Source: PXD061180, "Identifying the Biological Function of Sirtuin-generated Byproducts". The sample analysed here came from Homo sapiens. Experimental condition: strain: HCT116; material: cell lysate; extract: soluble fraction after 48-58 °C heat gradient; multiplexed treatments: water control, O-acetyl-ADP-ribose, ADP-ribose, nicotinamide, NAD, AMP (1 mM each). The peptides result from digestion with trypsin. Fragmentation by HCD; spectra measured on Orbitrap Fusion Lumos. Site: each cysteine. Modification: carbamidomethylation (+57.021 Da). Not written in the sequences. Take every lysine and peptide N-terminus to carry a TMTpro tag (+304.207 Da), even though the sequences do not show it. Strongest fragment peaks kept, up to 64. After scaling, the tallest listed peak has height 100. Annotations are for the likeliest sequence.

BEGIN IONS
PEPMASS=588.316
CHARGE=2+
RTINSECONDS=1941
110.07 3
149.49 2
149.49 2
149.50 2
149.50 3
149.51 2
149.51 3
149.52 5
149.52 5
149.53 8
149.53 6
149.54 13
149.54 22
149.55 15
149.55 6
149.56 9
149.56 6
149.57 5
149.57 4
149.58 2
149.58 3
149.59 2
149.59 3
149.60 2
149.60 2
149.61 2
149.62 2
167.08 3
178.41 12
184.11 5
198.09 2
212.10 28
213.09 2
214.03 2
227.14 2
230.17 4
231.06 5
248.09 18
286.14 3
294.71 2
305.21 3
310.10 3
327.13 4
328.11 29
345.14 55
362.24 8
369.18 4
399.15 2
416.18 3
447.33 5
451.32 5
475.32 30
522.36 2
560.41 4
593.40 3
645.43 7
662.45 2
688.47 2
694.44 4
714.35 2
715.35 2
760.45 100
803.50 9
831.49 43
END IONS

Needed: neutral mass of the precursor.
Computed: 1174.617 Da. Method: (m/z − 1.00728) × 2.

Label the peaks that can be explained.
184.11 is internal PN-CO, 212.10 is internal PN, 231.06 is y2-NH3+, 248.09 is y2+, 286.14 is internal LGD, 305.21 is intact tag, 327.13 is y3-H2O+, 328.11 is y3-NH3+, 345.14 is y3+, 362.24 is b1+, 399.15 is y4-NH3+, 416.18 is y4+, 447.33 is a2+, 475.32 is b2+, 560.41 is a3+, 645.43 is b4+, 760.45 is b5+, 803.50 is a6+, 831.49 is b6+

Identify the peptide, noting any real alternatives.
GLLGDAPND, confident

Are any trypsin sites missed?
Zero missed sites.

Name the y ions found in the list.
y2, y3 and y4.